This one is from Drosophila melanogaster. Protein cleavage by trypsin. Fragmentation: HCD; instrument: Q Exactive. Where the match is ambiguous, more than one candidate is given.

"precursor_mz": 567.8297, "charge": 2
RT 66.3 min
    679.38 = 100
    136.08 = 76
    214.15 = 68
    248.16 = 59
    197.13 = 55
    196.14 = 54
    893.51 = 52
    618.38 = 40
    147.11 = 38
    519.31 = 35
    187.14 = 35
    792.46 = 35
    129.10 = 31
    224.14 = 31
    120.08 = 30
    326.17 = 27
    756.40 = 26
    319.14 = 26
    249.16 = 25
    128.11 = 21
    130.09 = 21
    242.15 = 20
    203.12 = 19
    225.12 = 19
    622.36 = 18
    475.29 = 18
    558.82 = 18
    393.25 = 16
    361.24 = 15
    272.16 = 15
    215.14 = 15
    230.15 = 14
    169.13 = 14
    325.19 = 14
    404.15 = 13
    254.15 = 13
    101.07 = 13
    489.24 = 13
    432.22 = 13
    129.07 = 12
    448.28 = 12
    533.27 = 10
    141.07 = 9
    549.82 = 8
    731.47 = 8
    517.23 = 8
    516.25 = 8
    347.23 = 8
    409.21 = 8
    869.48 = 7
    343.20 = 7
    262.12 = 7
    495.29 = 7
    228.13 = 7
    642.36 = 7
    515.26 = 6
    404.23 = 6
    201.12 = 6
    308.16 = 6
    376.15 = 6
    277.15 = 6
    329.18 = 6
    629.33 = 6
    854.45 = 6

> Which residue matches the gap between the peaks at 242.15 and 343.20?
The gap equals 101.05 and corresponds to threonine (T), which has a residue mass of 101.05.

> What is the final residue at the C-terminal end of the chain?
Lysine, symbol K.

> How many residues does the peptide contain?
10 residues long.

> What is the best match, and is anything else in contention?
QLTLGFNLTK [99%]

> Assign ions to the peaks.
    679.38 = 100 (y6)
    136.08 = 76 (unknown)
    214.15 = 68 (a2)
    248.16 = 59 (y2)
    197.13 = 55 (LT-H2O internal)
    196.14 = 54 (unknown)
    893.51 = 52 (y8)
    618.38 = 40 (unknown)
    147.11 = 38 (y1)
    519.31 = 35 (unknown)
    187.14 = 35 (LT-CO internal)
    792.46 = 35 (y7)
    129.10 = 31 (y1-H2O)
    224.14 = 31 (b2-H2O)
    120.08 = 30 (immonium F)
    326.17 = 27 (b3-NH3)
    756.40 = 26 (b7-H2O)
    319.14 = 26 (GFN internal)
    249.16 = 25 (unknown)
    128.11 = 21 (unknown)
    130.09 = 21 (y1-NH3)
    242.15 = 20 (b2)
    203.12 = 19 (unknown)
    225.12 = 19 (b2-NH3)
    622.36 = 18 (y5)
    475.29 = 18 (y4)
    558.82 = 18 (p-H2O^2+)
    393.25 = 16 (unknown)
    361.24 = 15 (y3)
    272.16 = 15 (TLG internal)
    215.14 = 15 (LT internal)
    230.15 = 14 (y2-H2O)
    169.13 = 14 (unknown)
    325.19 = 14 (b3-H2O)
    404.15 = 13 (unknown)
    254.15 = 13 (TLG-H2O internal)
    101.07 = 13 (a1)
    489.24 = 13 (unknown)
    432.22 = 13 (LGFN internal)
    129.07 = 12 (unknown)
    448.28 = 12 (unknown)
    533.27 = 10 (unknown)
    141.07 = 9 (unknown)
    549.82 = 8 (unknown)
    731.47 = 8 (unknown)
    517.23 = 8 (unknown)
    516.25 = 8 (unknown)
    347.23 = 8 (unknown)
    409.21 = 8 (unknown)
    869.48 = 7 (b8-H2O)
    343.20 = 7 (b3)
    262.12 = 7 (FN internal)
    495.29 = 7 (b5-H2O)
    228.13 = 7 (NL internal)
    642.36 = 7 (b6-H2O)
    515.26 = 6 (unknown)
    404.23 = 6 (unknown)
    201.12 = 6 (unknown)
    308.16 = 6 (unknown)
    376.15 = 6 (unknown)
    277.15 = 6 (unknown)
    329.18 = 6 (NLT internal)
    629.33 = 6 (unknown)
    854.45 = 6 (unknown)

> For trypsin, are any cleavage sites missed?
No site was missed.

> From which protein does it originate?
RE22315p (anon-21Ca, Q8SXU0), residues 136 to 145.